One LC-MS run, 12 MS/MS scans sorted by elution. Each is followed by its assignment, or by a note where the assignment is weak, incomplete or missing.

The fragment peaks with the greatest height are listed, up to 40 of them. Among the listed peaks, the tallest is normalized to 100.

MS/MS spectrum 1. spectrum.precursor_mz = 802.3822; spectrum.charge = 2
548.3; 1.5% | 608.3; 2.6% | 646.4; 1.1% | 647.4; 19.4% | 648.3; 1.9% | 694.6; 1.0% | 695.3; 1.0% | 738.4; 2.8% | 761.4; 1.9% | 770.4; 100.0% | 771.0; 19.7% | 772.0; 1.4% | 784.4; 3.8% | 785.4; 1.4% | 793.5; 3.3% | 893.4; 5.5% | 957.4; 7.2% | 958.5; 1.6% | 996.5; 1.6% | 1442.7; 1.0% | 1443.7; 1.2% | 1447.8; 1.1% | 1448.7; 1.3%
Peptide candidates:
#1 [TMTpro]-SSESM[Oxidation]DSGAGSIR [75%]
Fragment matches:
548.3; 1.5% (unknown) | 608.3; 2.6% (b3) | 646.4; 1.1% (unknown) | 647.4; 19.4% (y7) | 648.3; 1.9% (y7 M+1) | 694.6; 1.0% (unknown) | 695.3; 1.0% (unknown) | 738.4; 2.8% (unknown) | 761.4; 1.9% (unknown) | 770.4; 100.0% (unknown) | 771.0; 19.7% (unknown) | 772.0; 1.4% (unknown) | 784.4; 3.8% (unknown) | 785.4; 1.4% (unknown) | 793.5; 3.3% (p-H2O^2) | 893.4; 5.5% (unknown) | 957.4; 7.2% (b6) | 958.5; 1.6% (b6 M+1) | 996.5; 1.6% (unknown) | 1442.7; 1.0% (unknown) | 1443.7; 1.2% (unknown) | 1447.8; 1.1% (unknown) | 1448.7; 1.3% (unknown)

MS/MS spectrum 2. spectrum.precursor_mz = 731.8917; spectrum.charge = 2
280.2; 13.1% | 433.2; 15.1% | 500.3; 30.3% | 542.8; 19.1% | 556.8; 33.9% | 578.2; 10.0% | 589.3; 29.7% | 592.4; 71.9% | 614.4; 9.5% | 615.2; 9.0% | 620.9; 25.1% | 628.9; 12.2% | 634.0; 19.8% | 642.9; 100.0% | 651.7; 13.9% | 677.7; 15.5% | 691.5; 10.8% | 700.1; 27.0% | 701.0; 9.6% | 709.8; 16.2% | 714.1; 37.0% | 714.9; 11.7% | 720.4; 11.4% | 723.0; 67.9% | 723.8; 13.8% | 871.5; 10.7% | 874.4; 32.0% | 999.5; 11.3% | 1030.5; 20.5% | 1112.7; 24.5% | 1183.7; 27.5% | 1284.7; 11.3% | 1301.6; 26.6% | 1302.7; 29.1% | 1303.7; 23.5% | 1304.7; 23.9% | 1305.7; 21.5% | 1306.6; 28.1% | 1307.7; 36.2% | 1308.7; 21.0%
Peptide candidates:
#1 [TMTpro]-QRPGQQIATC[Carbamidomethyl] [99%]
Mass error: +0.4 ppm
Fragment matches:
280.2; 13.1% (y2) | 433.2; 15.1% (b1) | 500.3; 30.3% (b6^2) | 542.8; 19.1% (unknown) | 556.8; 33.9% (b7^2) | 578.2; 10.0% (unknown) | 589.3; 29.7% (b2) | 592.4; 71.9% (y5) | 614.4; 9.5% (unknown) | 615.2; 9.0% (unknown) | 620.9; 25.1% (unknown) | 628.9; 12.2% (unknown) | 634.0; 19.8% (unknown) | 642.9; 100.0% (b9^2) | 651.7; 13.9% (unknown) | 677.7; 15.5% (unknown) | 691.5; 10.8% (unknown) | 700.1; 27.0% (unknown) | 701.0; 9.6% (unknown) | 709.8; 16.2% (unknown) | 714.1; 37.0% (unknown) | 714.9; 11.7% (unknown) | 720.4; 11.4% (y6) | 723.0; 67.9% (p-H2O^2) | 723.8; 13.8% (unknown) | 871.5; 10.7% (b5) | 874.4; 32.0% (y8) | 999.5; 11.3% (b6) | 1030.5; 20.5% (y9) | 1112.7; 24.5% (b7) | 1183.7; 27.5% (b8) | 1284.7; 11.3% (b9) | 1301.6; 26.6% (unknown) | 1302.7; 29.1% (unknown) | 1303.7; 23.5% (unknown) | 1304.7; 23.9% (unknown) | 1305.7; 21.5% (unknown) | 1306.6; 28.1% (unknown) | 1307.7; 36.2% (unknown) | 1308.7; 21.0% (unknown)

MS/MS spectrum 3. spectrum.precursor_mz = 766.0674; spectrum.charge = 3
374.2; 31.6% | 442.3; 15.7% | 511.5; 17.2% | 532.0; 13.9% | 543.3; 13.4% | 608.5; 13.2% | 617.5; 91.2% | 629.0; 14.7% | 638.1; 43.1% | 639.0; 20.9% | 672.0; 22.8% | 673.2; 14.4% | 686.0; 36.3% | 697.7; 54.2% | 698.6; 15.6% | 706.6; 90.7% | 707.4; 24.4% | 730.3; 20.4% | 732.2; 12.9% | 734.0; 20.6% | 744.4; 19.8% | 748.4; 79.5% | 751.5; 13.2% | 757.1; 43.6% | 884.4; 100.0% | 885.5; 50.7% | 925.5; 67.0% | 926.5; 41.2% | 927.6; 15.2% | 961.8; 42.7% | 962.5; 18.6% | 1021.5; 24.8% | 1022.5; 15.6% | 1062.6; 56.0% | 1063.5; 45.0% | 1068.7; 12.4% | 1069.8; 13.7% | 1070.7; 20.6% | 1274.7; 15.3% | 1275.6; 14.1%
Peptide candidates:
#1 [TMTpro]-HTPEDHPDHPLLLDAQR at M+1 [99%]
Fragment matches:
374.2; 31.6% (y3) | 442.3; 15.7% (b1) | 511.5; 17.2% (b6^2) | 532.0; 13.9% (y9^2) | 543.3; 13.4% (b2) | 608.5; 13.2% (b8-H2O^2) | 617.5; 91.2% (b8^2) | 629.0; 14.7% (y11-H2O^2) | 638.1; 43.1% (y11^2) | 639.0; 20.9% (unknown) | 672.0; 22.8% (unknown) | 673.2; 14.4% (unknown) | 686.0; 36.3% (b9^2) | 697.7; 54.2% (unknown) | 698.6; 15.6% (unknown) | 706.6; 90.7% (y12^2) | 707.4; 24.4% (unknown) | 730.3; 20.4% (unknown) | 732.2; 12.9% (unknown) | 734.0; 20.6% (unknown) | 744.4; 19.8% (unknown) | 748.4; 79.5% (unknown) | 751.5; 13.2% (unknown) | 757.1; 43.6% (unknown) | 884.4; 100.0% (b5) | 885.5; 50.7% (b5 M+1) | 925.5; 67.0% (y8) | 926.5; 41.2% (y8 M+1) | 927.6; 15.2% (unknown) | 961.8; 42.7% (b14^2) | 962.5; 18.6% (unknown) | 1021.5; 24.8% (b6) | 1022.5; 15.6% (b6 M+1) | 1062.6; 56.0% (y9) | 1063.5; 45.0% (y9 M+1) | 1068.7; 12.4% (unknown) | 1069.8; 13.7% (unknown) | 1070.7; 20.6% (unknown) | 1274.7; 15.3% (y11) | 1275.6; 14.1% (y11 M+1)

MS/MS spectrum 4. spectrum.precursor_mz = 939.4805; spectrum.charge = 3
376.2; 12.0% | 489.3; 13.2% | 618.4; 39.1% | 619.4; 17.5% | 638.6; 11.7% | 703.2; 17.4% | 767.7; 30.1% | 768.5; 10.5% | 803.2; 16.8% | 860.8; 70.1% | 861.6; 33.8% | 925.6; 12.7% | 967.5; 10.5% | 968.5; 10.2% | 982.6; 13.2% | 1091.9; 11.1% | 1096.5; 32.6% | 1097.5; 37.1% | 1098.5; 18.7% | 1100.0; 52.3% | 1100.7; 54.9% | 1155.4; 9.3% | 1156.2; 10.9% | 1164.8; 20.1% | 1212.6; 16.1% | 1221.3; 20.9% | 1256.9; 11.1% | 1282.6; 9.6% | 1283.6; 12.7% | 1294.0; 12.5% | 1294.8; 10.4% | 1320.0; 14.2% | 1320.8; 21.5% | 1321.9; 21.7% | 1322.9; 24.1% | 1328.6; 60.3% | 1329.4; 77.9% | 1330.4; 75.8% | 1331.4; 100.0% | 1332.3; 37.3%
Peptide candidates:
#1 [TMTpro]-AIEPQK[TMTpro]EEADEN[Deamidated]YNSVNTR [55%]
#2 [TMTpro]-AIEPQK[TMTpro]EEADENYN[Deamidated]SVNTR [10%]
#3 [TMTpro]-AIEPQK[TMTpro]EEADENYNSVN[Deamidated]TR [5%]
#4 [TMTpro]-AIEPQ[Deamidated]K[TMTpro]EEADENYNSVNTR [5%]
Localization is not certain.
Fragment matches (first sequence):
376.2; 12.0% (b1) | 489.3; 13.2% (y4) | 618.4; 39.1% (b3) | 619.4; 17.5% (b3 M+1) | 638.6; 11.7% (b6^2) | 703.2; 17.4% (b7^2) | 767.7; 30.1% (b8^2) | 768.5; 10.5% (unknown) | 803.2; 16.8% (b9^2) | 860.8; 70.1% (b10^2) | 861.6; 33.8% (unknown) | 925.6; 12.7% (unknown) | 967.5; 10.5% (unknown) | 968.5; 10.2% (y8) | 982.6; 13.2% (b12^2) | 1091.9; 11.1% (unknown) | 1096.5; 32.6% (unknown) | 1097.5; 37.1% (y9) | 1098.5; 18.7% (y9 M+1) | 1100.0; 52.3% (y16^2) | 1100.7; 54.9% (unknown) | 1155.4; 9.3% (unknown) | 1156.2; 10.9% (unknown) | 1164.8; 20.1% (y17^2 or b15^2) | 1212.6; 16.1% (y10) | 1221.3; 20.9% (y18^2) | 1256.9; 11.1% (unknown) | 1282.6; 9.6% (unknown) | 1283.6; 12.7% (y11) | 1294.0; 12.5% (unknown) | 1294.8; 10.4% (unknown) | 1320.0; 14.2% (unknown) | 1320.8; 21.5% (unknown) | 1321.9; 21.7% (b18^2) | 1322.9; 24.1% (unknown) | 1328.6; 60.3% (unknown) | 1329.4; 77.9% (unknown) | 1330.4; 75.8% (unknown) | 1331.4; 100.0% (unknown) | 1332.3; 37.3% (unknown)

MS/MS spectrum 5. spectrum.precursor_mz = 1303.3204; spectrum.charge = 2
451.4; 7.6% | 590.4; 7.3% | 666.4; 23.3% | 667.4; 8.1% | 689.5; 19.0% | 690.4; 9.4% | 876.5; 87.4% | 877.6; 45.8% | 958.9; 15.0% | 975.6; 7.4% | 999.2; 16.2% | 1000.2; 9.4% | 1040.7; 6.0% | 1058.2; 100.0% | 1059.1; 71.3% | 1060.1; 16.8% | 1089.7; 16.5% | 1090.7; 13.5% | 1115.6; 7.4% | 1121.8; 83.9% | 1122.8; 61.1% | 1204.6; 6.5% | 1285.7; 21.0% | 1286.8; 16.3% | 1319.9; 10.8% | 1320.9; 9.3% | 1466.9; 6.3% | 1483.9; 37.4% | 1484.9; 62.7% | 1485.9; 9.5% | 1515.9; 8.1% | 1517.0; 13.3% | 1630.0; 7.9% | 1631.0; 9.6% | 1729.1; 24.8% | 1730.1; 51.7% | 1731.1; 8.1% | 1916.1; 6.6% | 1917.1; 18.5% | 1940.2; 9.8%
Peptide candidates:
#1 [TMTpro]-ATLVK[TMTpro]PTPVNVPISQK[TMTpro] at M+1 [99%]
Species: Rattus norvegicus
Fragment matches:
451.4; 7.6% (y1) | 590.4; 7.3% (b3) | 666.4; 23.3% (y3) | 667.4; 8.1% (y3 M+1) | 689.5; 19.0% (b4) | 690.4; 9.4% (b4 M+1) | 876.5; 87.4% (y5) | 877.6; 45.8% (y5 M+1) | 958.9; 15.0% (y12^2) | 975.6; 7.4% (y6) | 999.2; 16.2% (y13-H2O^2) | 1000.2; 9.4% (unknown) | 1040.7; 6.0% (unknown) | 1058.2; 100.0% (unknown) | 1059.1; 71.3% (unknown) | 1060.1; 16.8% (unknown) | 1089.7; 16.5% (y7) | 1090.7; 13.5% (y7 M+1) | 1115.6; 7.4% (y15^2) | 1121.8; 83.9% (b5) | 1122.8; 61.1% (b5 M+1) | 1204.6; 6.5% (unknown) | 1285.7; 21.0% (y9) | 1286.8; 16.3% (y9 M+1) | 1319.9; 10.8% (b7) | 1320.9; 9.3% (b7 M+1) | 1466.9; 6.3% (y11-NH3) | 1483.9; 37.4% (y11) | 1484.9; 62.7% (unknown) | 1485.9; 9.5% (unknown) | 1515.9; 8.1% (b9) | 1517.0; 13.3% (unknown) | 1630.0; 7.9% (b10) | 1631.0; 9.6% (b10 M+1) | 1729.1; 24.8% (b11) | 1730.1; 51.7% (unknown) | 1731.1; 8.1% (unknown) | 1916.1; 6.6% (y12) | 1917.1; 18.5% (unknown) | 1940.2; 9.8% (unknown)

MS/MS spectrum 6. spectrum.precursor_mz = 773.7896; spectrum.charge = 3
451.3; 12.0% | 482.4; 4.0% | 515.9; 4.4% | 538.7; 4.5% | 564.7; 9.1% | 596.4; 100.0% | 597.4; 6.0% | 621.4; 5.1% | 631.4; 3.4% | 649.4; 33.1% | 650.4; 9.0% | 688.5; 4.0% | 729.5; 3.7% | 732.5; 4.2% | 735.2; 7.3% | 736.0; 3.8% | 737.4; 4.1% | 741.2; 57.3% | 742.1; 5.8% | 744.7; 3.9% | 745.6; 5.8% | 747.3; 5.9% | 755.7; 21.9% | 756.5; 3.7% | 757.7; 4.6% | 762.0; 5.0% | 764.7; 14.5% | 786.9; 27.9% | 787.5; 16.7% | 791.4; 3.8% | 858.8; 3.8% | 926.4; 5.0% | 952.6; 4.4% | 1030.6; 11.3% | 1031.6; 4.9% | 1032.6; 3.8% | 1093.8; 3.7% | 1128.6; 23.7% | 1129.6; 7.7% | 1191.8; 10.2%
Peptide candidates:
#1 [TMTpro]-K[TMTpro]LLLDPSNT[Phospho]PTK[TMTpro] [95%]
Mass error: +1.6 ppm
Fragment matches:
451.3; 12.0% (y1) | 482.4; 4.0% (b3^2) | 515.9; 4.4% (y7-H3PO4^2) | 538.7; 4.5% (unknown) | 564.7; 9.1% (y7^2) | 596.4; 100.0% (b5^2) | 597.4; 6.0% (unknown) | 621.4; 5.1% (unknown) | 631.4; 3.4% (y3-H2O) | 649.4; 33.1% (y3) | 650.4; 9.0% (y3 M+1) | 688.5; 4.0% (b7^2) | 729.5; 3.7% (unknown) | 732.5; 4.2% (y4-H3PO4) | 735.2; 7.3% (unknown) | 736.0; 3.8% (unknown) | 737.4; 4.1% (unknown) | 741.2; 57.3% (p-H3PO4^3) | 742.1; 5.8% (unknown) | 744.7; 3.9% (unknown) | 745.6; 5.8% (b8^2) | 747.3; 5.9% (unknown) | 755.7; 21.9% (unknown) | 756.5; 3.7% (unknown) | 757.7; 4.6% (unknown) | 762.0; 5.0% (unknown) | 764.7; 14.5% (unknown) | 786.9; 27.9% (b9-H3PO4^2) | 787.5; 16.7% (unknown) | 791.4; 3.8% (unknown) | 858.8; 3.8% (unknown) | 926.4; 5.0% (unknown) | 952.6; 4.4% (unknown) | 1030.6; 11.3% (y7-H3PO4) | 1031.6; 4.9% (unknown) | 1032.6; 3.8% (unknown) | 1093.8; 3.7% (unknown) | 1128.6; 23.7% (y7) | 1129.6; 7.7% (y7 M+1) | 1191.8; 10.2% (b5)

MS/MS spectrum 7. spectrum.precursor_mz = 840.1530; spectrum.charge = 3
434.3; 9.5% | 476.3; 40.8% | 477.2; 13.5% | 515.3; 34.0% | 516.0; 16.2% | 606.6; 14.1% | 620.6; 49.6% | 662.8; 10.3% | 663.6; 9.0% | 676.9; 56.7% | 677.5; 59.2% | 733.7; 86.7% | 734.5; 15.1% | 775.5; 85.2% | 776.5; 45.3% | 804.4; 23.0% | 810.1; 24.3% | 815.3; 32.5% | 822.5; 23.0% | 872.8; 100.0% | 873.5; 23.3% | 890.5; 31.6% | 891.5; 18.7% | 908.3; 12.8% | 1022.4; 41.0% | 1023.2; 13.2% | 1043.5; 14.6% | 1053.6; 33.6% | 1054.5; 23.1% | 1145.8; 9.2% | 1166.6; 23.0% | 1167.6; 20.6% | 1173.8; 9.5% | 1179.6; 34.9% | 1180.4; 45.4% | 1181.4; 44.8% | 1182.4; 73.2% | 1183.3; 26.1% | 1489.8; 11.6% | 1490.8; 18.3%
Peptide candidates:
#1 [TMTpro]-EYK[TMTpro]PLIIYN[Deamidated]AIDSLTR [99%]
Mass error: +1.3 ppm
Species: Rattus norvegicus
Fragment matches:
434.3; 9.5% (b1) | 476.3; 40.8% (y4) | 477.2; 13.5% (y4 M+1) | 515.3; 34.0% (b3^2) | 516.0; 16.2% (unknown) | 606.6; 14.1% (unknown) | 620.6; 49.6% (b5^2) | 662.8; 10.3% (unknown) | 663.6; 9.0% (unknown) | 676.9; 56.7% (b6^2) | 677.5; 59.2% (unknown) | 733.7; 86.7% (b7^2) | 734.5; 15.1% (unknown) | 775.5; 85.2% (y7) | 776.5; 45.3% (y7 M+1) | 804.4; 23.0% (unknown) | 810.1; 24.3% (unknown) | 815.3; 32.5% (b8^2) | 822.5; 23.0% (unknown) | 872.8; 100.0% (b9^2) | 873.5; 23.3% (unknown) | 890.5; 31.6% (y8) | 891.5; 18.7% (y8 M+1) | 908.3; 12.8% (b10^2) | 1022.4; 41.0% (b12^2) | 1023.2; 13.2% (unknown) | 1043.5; 14.6% (y15^2) | 1053.6; 33.6% (y9) | 1054.5; 23.1% (y9 M+1) | 1145.8; 9.2% (unknown) | 1166.6; 23.0% (y10) | 1167.6; 20.6% (y10 M+1) | 1173.8; 9.5% (unknown) | 1179.6; 34.9% (unknown) | 1180.4; 45.4% (unknown) | 1181.4; 44.8% (unknown) | 1182.4; 73.2% (unknown) | 1183.3; 26.1% (unknown) | 1489.8; 11.6% (y13) | 1490.8; 18.3% (unknown)

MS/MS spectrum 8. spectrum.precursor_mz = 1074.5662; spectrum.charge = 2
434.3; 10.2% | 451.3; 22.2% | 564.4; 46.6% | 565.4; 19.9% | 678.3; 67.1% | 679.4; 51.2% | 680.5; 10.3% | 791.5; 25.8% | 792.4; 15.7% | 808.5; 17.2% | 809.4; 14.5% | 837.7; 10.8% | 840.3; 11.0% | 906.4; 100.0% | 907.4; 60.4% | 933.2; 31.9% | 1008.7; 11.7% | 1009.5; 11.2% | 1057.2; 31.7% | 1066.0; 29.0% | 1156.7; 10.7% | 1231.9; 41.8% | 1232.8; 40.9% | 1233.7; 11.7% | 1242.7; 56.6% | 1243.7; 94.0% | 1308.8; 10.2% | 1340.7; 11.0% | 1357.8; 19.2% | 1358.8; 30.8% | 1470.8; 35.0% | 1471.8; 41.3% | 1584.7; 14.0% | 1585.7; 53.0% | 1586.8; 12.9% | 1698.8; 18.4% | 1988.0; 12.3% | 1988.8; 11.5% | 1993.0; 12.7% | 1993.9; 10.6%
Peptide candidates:
#1 [TMTpro]-EEDLN[Deamidated]SFSIEDLK[TMTpro] [98%]
Mass error: +2.2 ppm
Species: Rattus norvegicus
Fragment matches:
434.3; 10.2% (b1) | 451.3; 22.2% (y1) | 564.4; 46.6% (y2) | 565.4; 19.9% (y2 M+1) | 678.3; 67.1% (b3) | 679.4; 51.2% (unknown) | 680.5; 10.3% (unknown) | 791.5; 25.8% (b4 or y4-NH3) | 792.4; 15.7% (unknown) | 808.5; 17.2% (y4) | 809.4; 14.5% (unknown) | 837.7; 10.8% (unknown) | 840.3; 11.0% (unknown) | 906.4; 100.0% (b5) | 907.4; 60.4% (b5 M+1) | 933.2; 31.9% (unknown) | 1008.7; 11.7% (y6) | 1009.5; 11.2% (unknown) | 1057.2; 31.7% (unknown) | 1066.0; 29.0% (unknown) | 1156.7; 10.7% (unknown) | 1231.9; 41.8% (unknown) | 1232.8; 40.9% (unknown) | 1233.7; 11.7% (unknown) | 1242.7; 56.6% (y8) | 1243.7; 94.0% (unknown) | 1308.8; 10.2% (unknown) | 1340.7; 11.0% (b9 or y9-NH3) | 1357.8; 19.2% (y9) | 1358.8; 30.8% (unknown) | 1470.8; 35.0% (y10) | 1471.8; 41.3% (unknown) | 1584.7; 14.0% (b11) | 1585.7; 53.0% (y11) | 1586.8; 12.9% (y11 M+1) | 1698.8; 18.4% (unknown) | 1988.0; 12.3% (unknown) | 1988.8; 11.5% (unknown) | 1993.0; 12.7% (unknown) | 1993.9; 10.6% (unknown)

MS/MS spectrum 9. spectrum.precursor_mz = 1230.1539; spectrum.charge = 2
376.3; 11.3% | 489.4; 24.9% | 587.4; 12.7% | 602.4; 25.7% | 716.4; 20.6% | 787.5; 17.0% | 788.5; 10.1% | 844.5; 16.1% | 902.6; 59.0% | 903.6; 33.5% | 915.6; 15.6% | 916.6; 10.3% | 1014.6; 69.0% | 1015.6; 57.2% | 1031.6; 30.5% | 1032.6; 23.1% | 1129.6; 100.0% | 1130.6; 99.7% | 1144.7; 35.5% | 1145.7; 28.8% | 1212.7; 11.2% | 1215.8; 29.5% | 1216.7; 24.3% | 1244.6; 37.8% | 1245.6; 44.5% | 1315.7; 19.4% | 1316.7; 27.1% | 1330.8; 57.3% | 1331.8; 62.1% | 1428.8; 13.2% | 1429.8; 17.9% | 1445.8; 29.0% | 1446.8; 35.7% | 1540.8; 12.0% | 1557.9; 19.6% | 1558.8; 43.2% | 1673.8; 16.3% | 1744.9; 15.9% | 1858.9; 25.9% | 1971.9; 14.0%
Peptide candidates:
#1 [TMTpro]-ALINADELAN[Deamidated]DVAGAEALLDR [99%]
Mass error: +2.3 ppm
Fragment matches:
376.3; 11.3% (b1) | 489.4; 24.9% (b2) | 587.4; 12.7% (y5) | 602.4; 25.7% (b3) | 716.4; 20.6% (y6 or b4) | 787.5; 17.0% (y7 or b5) | 788.5; 10.1% (unknown) | 844.5; 16.1% (y8) | 902.6; 59.0% (b6) | 903.6; 33.5% (b6 M+1) | 915.6; 15.6% (y9) | 916.6; 10.3% (y9 M+1) | 1014.6; 69.0% (y10) | 1015.6; 57.2% (unknown) | 1031.6; 30.5% (b7) | 1032.6; 23.1% (b7 M+1) | 1129.6; 100.0% (y11) | 1130.6; 99.7% (unknown) | 1144.7; 35.5% (b8) | 1145.7; 28.8% (b8 M+1) | 1212.7; 11.2% (unknown) | 1215.8; 29.5% (b9) | 1216.7; 24.3% (b9 M+1) | 1244.6; 37.8% (y12) | 1245.6; 44.5% (unknown) | 1315.7; 19.4% (y13) | 1316.7; 27.1% (unknown) | 1330.8; 57.3% (b10) | 1331.8; 62.1% (unknown) | 1428.8; 13.2% (y14) | 1429.8; 17.9% (unknown) | 1445.8; 29.0% (b11) | 1446.8; 35.7% (unknown) | 1540.8; 12.0% (y15-NH3) | 1557.9; 19.6% (y15) | 1558.8; 43.2% (unknown) | 1673.8; 16.3% (unknown) | 1744.9; 15.9% (unknown) | 1858.9; 25.9% (unknown) | 1971.9; 14.0% (unknown)

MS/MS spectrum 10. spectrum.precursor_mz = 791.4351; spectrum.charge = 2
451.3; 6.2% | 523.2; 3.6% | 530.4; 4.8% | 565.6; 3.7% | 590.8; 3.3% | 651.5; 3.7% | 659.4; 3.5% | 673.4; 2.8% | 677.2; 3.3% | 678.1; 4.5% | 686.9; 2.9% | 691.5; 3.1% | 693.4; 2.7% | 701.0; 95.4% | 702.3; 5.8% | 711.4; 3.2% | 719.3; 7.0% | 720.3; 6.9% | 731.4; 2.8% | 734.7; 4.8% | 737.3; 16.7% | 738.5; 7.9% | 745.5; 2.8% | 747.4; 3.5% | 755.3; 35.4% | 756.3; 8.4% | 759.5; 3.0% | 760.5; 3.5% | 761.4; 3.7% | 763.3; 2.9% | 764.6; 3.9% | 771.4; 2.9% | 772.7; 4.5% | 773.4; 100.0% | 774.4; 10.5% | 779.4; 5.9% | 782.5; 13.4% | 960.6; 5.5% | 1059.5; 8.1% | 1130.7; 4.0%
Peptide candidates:
#1 [TMTpro]-GIAIDWVAGNVY [90%]
Mass error: +2.1 ppm
Species: Rattus norvegicus
Fragment matches:
451.3; 6.2% (unknown) | 523.2; 3.6% (y5) | 530.4; 4.8% (unknown) | 565.6; 3.7% (unknown) | 590.8; 3.3% (unknown) | 651.5; 3.7% (unknown) | 659.4; 3.5% (b4) | 673.4; 2.8% (unknown) | 677.2; 3.3% (unknown) | 678.1; 4.5% (unknown) | 686.9; 2.9% (unknown) | 691.5; 3.1% (unknown) | 693.4; 2.7% (unknown) | 701.0; 95.4% (unknown) | 702.3; 5.8% (unknown) | 711.4; 3.2% (unknown) | 719.3; 7.0% (unknown) | 720.3; 6.9% (unknown) | 731.4; 2.8% (unknown) | 734.7; 4.8% (unknown) | 737.3; 16.7% (unknown) | 738.5; 7.9% (unknown) | 745.5; 2.8% (unknown) | 747.4; 3.5% (unknown) | 755.3; 35.4% (unknown) | 756.3; 8.4% (unknown) | 759.5; 3.0% (unknown) | 760.5; 3.5% (unknown) | 761.4; 3.7% (unknown) | 763.3; 2.9% (unknown) | 764.6; 3.9% (unknown) | 771.4; 2.9% (unknown) | 772.7; 4.5% (unknown) | 773.4; 100.0% (unknown) | 774.4; 10.5% (unknown) | 779.4; 5.9% (unknown) | 782.5; 13.4% (p-H2O^2) | 960.6; 5.5% (b6) | 1059.5; 8.1% (b7) | 1130.7; 4.0% (b8)

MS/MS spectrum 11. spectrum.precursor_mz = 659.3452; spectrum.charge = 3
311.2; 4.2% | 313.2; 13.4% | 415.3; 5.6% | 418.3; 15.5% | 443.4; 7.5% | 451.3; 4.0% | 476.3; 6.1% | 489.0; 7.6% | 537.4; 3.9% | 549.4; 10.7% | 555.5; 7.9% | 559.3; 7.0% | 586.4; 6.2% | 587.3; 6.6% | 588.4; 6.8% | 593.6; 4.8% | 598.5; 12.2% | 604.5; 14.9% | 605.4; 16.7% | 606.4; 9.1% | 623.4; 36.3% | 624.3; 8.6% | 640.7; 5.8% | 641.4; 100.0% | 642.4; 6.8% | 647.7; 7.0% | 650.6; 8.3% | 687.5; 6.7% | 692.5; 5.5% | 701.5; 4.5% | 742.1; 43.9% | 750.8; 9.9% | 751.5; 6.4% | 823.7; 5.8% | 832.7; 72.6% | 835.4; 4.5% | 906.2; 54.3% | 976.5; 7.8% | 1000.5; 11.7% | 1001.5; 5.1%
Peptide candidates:
#1 [TMTpro]-IPATC[Carbamidomethyl]EPIQSVYFF [90%]
Mass error: +2.6 ppm
Species: Rattus norvegicus
Fragment matches:
311.2; 4.2% (unknown) | 313.2; 13.4% (y2) | 415.3; 5.6% (unknown) | 418.3; 15.5% (b1) | 443.4; 7.5% (unknown) | 451.3; 4.0% (unknown) | 476.3; 6.1% (y3) | 489.0; 7.6% (unknown) | 537.4; 3.9% (b7^2) | 549.4; 10.7% (unknown) | 555.5; 7.9% (unknown) | 559.3; 7.0% (unknown) | 586.4; 6.2% (b3) | 587.3; 6.6% (unknown) | 588.4; 6.8% (unknown) | 593.6; 4.8% (unknown) | 598.5; 12.2% (unknown) | 604.5; 14.9% (unknown) | 605.4; 16.7% (unknown) | 606.4; 9.1% (unknown) | 623.4; 36.3% (unknown) | 624.3; 8.6% (unknown) | 640.7; 5.8% (unknown) | 641.4; 100.0% (unknown) | 642.4; 6.8% (unknown) | 647.7; 7.0% (unknown) | 650.6; 8.3% (unknown) | 687.5; 6.7% (b4) | 692.5; 5.5% (b10-H2O^2) | 701.5; 4.5% (b10^2) | 742.1; 43.9% (b11-H2O^2) | 750.8; 9.9% (b11^2) | 751.5; 6.4% (unknown) | 823.7; 5.8% (unknown) | 832.7; 72.6% (b12^2) | 835.4; 4.5% (unknown) | 906.2; 54.3% (b13^2) | 976.5; 7.8% (b6) | 1000.5; 11.7% (y8) | 1001.5; 5.1% (y8 M+1)

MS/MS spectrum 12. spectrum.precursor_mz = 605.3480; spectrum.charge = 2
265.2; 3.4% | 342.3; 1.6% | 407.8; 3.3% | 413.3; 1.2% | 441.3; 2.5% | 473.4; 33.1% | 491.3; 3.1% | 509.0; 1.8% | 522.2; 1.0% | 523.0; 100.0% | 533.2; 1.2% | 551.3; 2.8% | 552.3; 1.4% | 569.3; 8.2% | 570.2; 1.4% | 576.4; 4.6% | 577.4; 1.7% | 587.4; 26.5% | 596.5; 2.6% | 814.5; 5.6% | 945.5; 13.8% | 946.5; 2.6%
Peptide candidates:
#1 [TMTpro]-EGLPLMVF [99%]
Mass error: +1.2 ppm
Species: Rattus norvegicus
Fragment matches:
265.2; 3.4% (y2) | 342.3; 1.6% (unknown) | 407.8; 3.3% (unknown) | 413.3; 1.2% (unknown) | 441.3; 2.5% (unknown) | 473.4; 33.1% (b2-H2O) | 491.3; 3.1% (b2) | 509.0; 1.8% (unknown) | 522.2; 1.0% (unknown) | 523.0; 100.0% (unknown) | 533.2; 1.2% (unknown) | 551.3; 2.8% (unknown) | 552.3; 1.4% (unknown) | 569.3; 8.2% (unknown) | 570.2; 1.4% (unknown) | 576.4; 4.6% (a3) | 577.4; 1.7% (unknown) | 587.4; 26.5% (b3-NH3) | 596.5; 2.6% (p-H2O^2) | 814.5; 5.6% (b5) | 945.5; 13.8% (b6) | 946.5; 2.6% (b6 M+1)

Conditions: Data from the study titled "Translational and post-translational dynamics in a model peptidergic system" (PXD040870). Sample species: Rattus norvegicus. Proteome and phosphoproteome of rat supraoptic nucleus (neuronal cell bodies) and neurointermediate lobe (axonal terminals) were compared between control rats and rats water-deprived for 48 hours. Samples were TMTpro 16-plex labelled, pooled and fractionated by high pH reversed-phase chromatography before LC-MS/MS. Experimental condition: strain: Sprague Dawley; material: supraoptic nucleus (neuronal cell bodies); group: treatments mixed within TMT plex: control and 48 h water deprivation; fraction: 13. Peptides were generated by digestion with trypsin. Measured on Orbitrap Fusion Lumos (CID). The fragment scans are low resolution (about ±0.5 m/z).